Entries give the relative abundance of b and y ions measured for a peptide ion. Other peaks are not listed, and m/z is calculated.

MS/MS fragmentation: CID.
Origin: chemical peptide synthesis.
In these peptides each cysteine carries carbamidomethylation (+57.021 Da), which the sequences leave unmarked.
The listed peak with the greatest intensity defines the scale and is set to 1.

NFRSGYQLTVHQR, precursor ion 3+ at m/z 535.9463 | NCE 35
640.353=1.00 y5
440.236=0.81 y3
853.395=0.46 b7
753.437=0.41 y6
725.337=0.28 b6
427.201=0.27 b7 2+
303.178=0.23 y2
418.220=0.23 b3
652.331=0.23 b11 2+
672.860=0.23 y11 2+
441.251=0.21 y7 2+
483.743=0.18 b8 2+
320.680=0.15 y5 2+
377.222=0.15 y6 2+
220.622=0.14 y3 2+
175.119=0.12 y1
966.479=0.11 b8
522.783=0.10 y8 2+
505.252=0.09 b4
270.156=0.08 y4 2+
363.172=0.07 b6 2+
562.273=0.07 b5
539.305=0.06 y4
716.360=0.06 b12 2+
594.810=0.05 y10 2+
1067.527=0.05 b9
1166.595=0.05 b10
583.801=0.04 b10 2+
746.394=0.04 y12 2+
262.119=0.03 b2
281.640=0.02 b5 2+
551.294=0.02 y9 2+
881.495=0.02 y7
209.614=0.01 b3 2+
253.130=0.01 b4 2+

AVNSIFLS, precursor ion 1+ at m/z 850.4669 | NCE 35
745.424=1.00 b7
632.340=0.41 b6
485.272=0.25 b5
680.361=0.05 y6
372.188=0.03 b4
285.156=0.02 b3

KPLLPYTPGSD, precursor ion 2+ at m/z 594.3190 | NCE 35
813.487=1.00 b7
452.323=0.87 b4
736.315=0.87 y7
375.151=0.73 y4
527.800=0.26 b10 2+
712.439=0.16 b6
476.199=0.15 y5
356.723=0.14 b6 2+
339.239=0.07 b3
967.561=0.05 b9
226.155=0.04 b2
849.399=0.04 y8
221.077=0.03 y2
549.376=0.03 b5
455.773=0.02 b8 2+
484.284=0.02 b9 2+
962.483=0.02 y9
1054.593=0.02 b10
278.098=0.01 y3
407.247=0.01 b7 2+
639.262=0.01 y6

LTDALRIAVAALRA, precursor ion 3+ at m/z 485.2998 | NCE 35
501.314=1.00 y5
427.758=0.88 b8 2+
430.277=0.71 y4
600.383=0.49 y6
477.293=0.46 b9 2+
359.240=0.42 y3
512.811=0.41 b10 2+
682.922=0.36 b13 2+
527.348=0.31 y10 2+
548.330=0.25 b11 2+
300.695=0.19 y6 2+
854.509=0.17 b8
470.806=0.15 y9 2+
251.161=0.14 y5 2+
392.240=0.12 b7 2+
671.420=0.10 y7
604.872=0.08 b12 2+
246.156=0.07 y2
335.698=0.07 b6 2+
670.388=0.07 b6
783.472=0.05 b7
784.504=0.05 y8
953.578=0.05 b9
401.203=0.03 b4
514.287=0.03 b5